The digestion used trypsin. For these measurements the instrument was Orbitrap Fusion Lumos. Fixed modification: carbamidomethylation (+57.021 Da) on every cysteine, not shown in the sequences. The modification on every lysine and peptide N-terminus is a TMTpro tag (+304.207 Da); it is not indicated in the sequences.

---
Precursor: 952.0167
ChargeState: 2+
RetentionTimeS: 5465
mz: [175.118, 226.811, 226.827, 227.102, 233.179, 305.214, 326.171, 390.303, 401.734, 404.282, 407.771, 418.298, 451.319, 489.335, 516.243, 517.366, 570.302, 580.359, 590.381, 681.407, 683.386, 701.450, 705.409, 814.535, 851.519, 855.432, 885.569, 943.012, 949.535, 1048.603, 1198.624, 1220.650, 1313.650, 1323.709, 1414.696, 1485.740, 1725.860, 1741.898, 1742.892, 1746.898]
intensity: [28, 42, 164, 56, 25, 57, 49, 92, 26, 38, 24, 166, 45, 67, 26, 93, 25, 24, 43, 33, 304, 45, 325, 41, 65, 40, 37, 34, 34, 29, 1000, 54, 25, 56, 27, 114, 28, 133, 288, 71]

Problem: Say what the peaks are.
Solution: 175.12 (y1+); 305.21 (intact tag); 390.30 (a1+); 418.30 (b1+); 489.34 (b2+); 516.24 (int. PFVGN[Deamidated]); 570.30 (y4+); 590.38 (b3+); 683.39 (y5+); 705.41 (b4+); 855.43 (y7+); 943.01 (precursor-H2O++); 949.54 (b6+); 1048.60 (b7+); 1198.62 (y10+); 1220.65 (b9+); 1313.65 (y11+); 1414.70 (y12+); 1485.74 (y13+)

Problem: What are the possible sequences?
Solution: IATDPFVGN[Deamidated]LTFFR
Conf.: secure, 99%
Other contenders: n/a

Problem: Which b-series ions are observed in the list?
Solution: b1, b2, b3, b4, b6, b7 and b9.